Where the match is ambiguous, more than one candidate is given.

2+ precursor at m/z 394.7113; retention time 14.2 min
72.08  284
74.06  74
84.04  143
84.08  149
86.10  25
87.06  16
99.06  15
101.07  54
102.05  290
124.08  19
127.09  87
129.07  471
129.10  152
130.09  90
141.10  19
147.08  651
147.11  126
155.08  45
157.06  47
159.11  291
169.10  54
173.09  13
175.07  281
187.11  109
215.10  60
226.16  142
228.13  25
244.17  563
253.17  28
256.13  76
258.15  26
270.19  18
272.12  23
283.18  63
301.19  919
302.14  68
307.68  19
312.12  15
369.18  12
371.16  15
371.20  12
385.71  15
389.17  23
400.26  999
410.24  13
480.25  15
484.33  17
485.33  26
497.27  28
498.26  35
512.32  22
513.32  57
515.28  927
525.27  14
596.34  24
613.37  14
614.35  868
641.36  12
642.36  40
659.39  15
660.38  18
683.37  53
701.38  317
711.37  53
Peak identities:
| m/z | ion |
|---|---|
| 72.08 | imm V |
| 84.08 | imm K-NH3 |
| 127.09 | internal GP-CO |
| 129.10 | y1-H2O |
| 130.09 | y1-NH3 |
| 147.08 | a2 |
| 147.11 | y1 |
| 155.08 | internal GP |
| 157.06 | b2-H2O |
| 159.11 | internal SV-CO |
| 169.10 | internal SV-H2O |
| 175.07 | b2 |
| 187.11 | internal SV |
| 215.10 | internal VD |
| 226.16 | y2-H2O |
| 244.17 | y2 |
| 256.13 | b3-H2O |
| 258.15 | y5++ |
| 272.12 | internal DVG |
| 283.18 | y3-H2O |
| 301.19 | y3 |
| 302.14 | internal SVD |
| 307.68 | y6++ |
| 369.18 | internal DVGP |
| 371.16 | b4-H2O |
| 371.20 | internal VDVG |
| 385.71 | precursor-H2O++ |
| 389.17 | b4 |
| 400.26 | y4 |
| 497.27 | y5-H2O |
| 498.26 | y5-NH3 |
| 515.28 | y5 |
| 596.34 | y6-H2O |
| 614.35 | y6 |
| 683.37 | y7-H2O |
| 701.38 | y7 |
Top hit: SSVDVGPK
Chance of being right: 99%
Next best: nothing close
Chemical formula: C33H57N9O13 | Explained intensity: 83% | Bond coverage: 7 of 7 | Protein's organism: Pisum sativum | Measured neutral mass: 787.408 Da | Residues whose order the peaks leave open: none

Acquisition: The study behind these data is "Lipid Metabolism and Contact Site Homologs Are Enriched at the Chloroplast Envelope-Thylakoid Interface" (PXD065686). Species: Lathyrus oleraceus. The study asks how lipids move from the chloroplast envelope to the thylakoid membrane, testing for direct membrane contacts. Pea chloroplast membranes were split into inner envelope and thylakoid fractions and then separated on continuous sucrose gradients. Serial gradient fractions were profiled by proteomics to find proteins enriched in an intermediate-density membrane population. Recorded for this sample: material: chloroplast membrane fraction; extract: sucrose gradient membrane fraction, in-gel tryptic digest. The digesting enzyme was trypsin. The instrument used was Orbitrap Eclipse.